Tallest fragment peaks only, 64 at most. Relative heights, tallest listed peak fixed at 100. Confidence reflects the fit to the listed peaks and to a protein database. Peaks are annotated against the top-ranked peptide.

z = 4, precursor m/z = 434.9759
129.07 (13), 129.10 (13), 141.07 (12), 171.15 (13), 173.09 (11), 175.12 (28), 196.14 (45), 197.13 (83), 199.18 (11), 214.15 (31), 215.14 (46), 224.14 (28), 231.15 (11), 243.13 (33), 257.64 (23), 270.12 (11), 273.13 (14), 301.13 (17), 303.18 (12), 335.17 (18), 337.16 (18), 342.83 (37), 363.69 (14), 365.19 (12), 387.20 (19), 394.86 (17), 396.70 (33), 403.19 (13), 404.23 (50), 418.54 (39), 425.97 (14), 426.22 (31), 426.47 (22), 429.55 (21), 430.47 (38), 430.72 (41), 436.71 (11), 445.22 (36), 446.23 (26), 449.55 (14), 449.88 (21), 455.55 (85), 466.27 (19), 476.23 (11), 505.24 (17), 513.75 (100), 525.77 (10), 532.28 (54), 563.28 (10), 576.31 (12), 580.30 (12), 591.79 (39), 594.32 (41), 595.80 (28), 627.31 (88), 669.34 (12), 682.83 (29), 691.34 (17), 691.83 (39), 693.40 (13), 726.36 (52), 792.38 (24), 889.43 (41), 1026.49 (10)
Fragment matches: 513.75 (y8++); 627.31 (y11++); 532.28 (y4); 726.36 (y6); 404.23 (y3); 215.14 (internal LE-CO); 430.72 (precursor-NH3++++); 889.43 (y7); 594.32 (b6-H2O); 591.79 (y10++); 691.83 (y12++); 418.54 (y11+++); 430.47 (precursor-H2O++++); 342.83 (y8+++); 445.22 (y7++); 243.13 (internal LE); 214.15 (a2); 682.83 (y12-H2O++); 175.12 (y1); 224.14 (b2-H2O); 257.64 (y4-H2O++); 466.27 (b4-H2O); 335.17 (y5++); 394.86 (y10+++); 505.24 (y8-NH3++); 301.13 (internal HY); 273.13 (internal HY-CO); 363.69 (y6++); 693.40 (b7-H2O); 129.07 (internal AG); 303.18 (y2); 365.19 (internal AGVH); 669.34 (y5); 436.71 (y7-NH3++); 1026.49 (y8); 525.77 (b10-H2O++); 563.28 (y9++)
ID: QLLEAGVHYGHQTQR (confident, 99%)
Modifications: none | Formula: C75H117N25O23 | Error: -0.5 ppm | Intensity explained: 64% | Bond coverage: 12 of 14 | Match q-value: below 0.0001 | Residues whose order the peaks leave open: Q1-L3

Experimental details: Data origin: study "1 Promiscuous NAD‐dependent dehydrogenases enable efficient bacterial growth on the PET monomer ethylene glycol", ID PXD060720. Species of origin: Paracoccus denitrificans SD1. Sample conditions: material: cells. Proteins were digested with trypsin. The fragmentation method was HCD, and the measurements were made on Orbitrap Exploris 480.